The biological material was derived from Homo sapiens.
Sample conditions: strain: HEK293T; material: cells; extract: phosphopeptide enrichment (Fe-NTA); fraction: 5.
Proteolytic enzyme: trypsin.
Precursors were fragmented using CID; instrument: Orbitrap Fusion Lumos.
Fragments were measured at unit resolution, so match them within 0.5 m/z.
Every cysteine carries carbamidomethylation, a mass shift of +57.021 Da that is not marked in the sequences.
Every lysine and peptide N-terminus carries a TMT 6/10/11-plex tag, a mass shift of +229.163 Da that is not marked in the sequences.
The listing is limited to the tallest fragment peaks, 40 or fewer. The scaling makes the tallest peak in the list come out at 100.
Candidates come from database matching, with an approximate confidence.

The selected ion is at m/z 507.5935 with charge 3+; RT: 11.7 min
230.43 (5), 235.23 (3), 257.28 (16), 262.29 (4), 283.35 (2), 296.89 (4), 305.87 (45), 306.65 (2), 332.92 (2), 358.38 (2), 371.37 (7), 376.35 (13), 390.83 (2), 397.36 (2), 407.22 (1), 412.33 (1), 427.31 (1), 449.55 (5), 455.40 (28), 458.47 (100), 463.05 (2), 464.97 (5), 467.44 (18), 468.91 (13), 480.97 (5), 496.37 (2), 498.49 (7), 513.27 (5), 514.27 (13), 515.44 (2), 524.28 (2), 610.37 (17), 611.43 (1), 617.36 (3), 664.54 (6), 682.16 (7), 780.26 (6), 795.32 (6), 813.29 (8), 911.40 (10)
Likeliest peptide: QS[Phospho]SPAMPHK (0.50); alternatively QSS[Phospho]PAMPHK (0.50)
Same sequence; the site is what is uncertain.
Protein match: TRAF2 and NCK-interacting protein kinase (TNIK, Q9UKE5) | Protein positions: 546-554 | Species: Homo sapiens
What each peak is for the first candidate: 305.87 y3^2, 455.40 y6^2, 610.37 y3, 257.28 y2^2, 514.27 b3-H3PO4, 376.35 y1, 911.40 b6, 813.29 b6-H3PO4, 371.37 y4^2, 780.26 b5, 513.27 y2, 524.28 b8-H3PO4^2, 515.44 b3-H3PO4 M+1, 427.31 b2-H3PO4